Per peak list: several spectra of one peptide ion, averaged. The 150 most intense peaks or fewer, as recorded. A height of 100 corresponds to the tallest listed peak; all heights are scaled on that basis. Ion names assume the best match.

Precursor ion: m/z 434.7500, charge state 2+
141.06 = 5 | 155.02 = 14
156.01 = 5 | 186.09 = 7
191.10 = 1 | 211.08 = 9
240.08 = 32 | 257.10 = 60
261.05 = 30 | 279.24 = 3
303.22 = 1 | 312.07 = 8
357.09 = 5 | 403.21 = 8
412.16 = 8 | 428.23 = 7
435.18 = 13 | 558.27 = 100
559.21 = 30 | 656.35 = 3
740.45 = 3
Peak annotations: y5 at 558.27; y2-H2O at 257.10; y3-NH3 at 357.09; y4-NH3 at 428.23; y5 13C at 559.21
First choice: YFIAVQK [60%]

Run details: Sampled organism(s): Zea mays. Ion dissociation was performed by HCD. Fragment masses are of low resolution, good to about 0.5 m/z.